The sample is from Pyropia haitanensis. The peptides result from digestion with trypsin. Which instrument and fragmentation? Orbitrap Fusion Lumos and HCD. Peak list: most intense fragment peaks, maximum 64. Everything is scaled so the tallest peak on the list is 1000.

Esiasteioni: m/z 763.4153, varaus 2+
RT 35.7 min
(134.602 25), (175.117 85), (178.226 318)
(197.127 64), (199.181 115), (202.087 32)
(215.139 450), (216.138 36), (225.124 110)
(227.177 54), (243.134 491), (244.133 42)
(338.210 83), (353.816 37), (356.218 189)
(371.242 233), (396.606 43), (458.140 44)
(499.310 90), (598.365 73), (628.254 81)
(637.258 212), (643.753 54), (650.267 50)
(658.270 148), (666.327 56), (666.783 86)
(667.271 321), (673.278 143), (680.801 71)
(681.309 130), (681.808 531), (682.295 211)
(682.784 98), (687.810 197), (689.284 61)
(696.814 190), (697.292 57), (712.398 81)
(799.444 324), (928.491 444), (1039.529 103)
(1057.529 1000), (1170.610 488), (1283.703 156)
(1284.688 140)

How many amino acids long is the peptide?
13 residues in total.

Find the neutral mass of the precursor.
Computed: 1524.816 Da. Method: (m/z − 1.00728) × 2.

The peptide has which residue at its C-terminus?
Arginine [R].

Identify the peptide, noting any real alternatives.
ELLIEESNVQPVR
Confidence: 99%
Alternatives: none

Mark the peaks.
175.117 (y1); 197.127 (int(PV)); 199.181 (int(LL-CO)); 215.139 (a2); 225.124 (b2-H2O); 227.177 (int(LL)); 243.134 (b2); 338.210 (b3-H2O); 356.218 (b3); 371.242 (y3); 598.365 (y5); 712.398 (y6); 799.444 (y7); 928.491 (y8); 1039.529 (y9-H2O); 1057.529 (y9); 1170.610 (y10); 1283.703 (y11)

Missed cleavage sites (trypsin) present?
No missed sites.

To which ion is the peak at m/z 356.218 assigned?
m/z 356.218 = b3; the first 3 residues (ELL), charge 1+.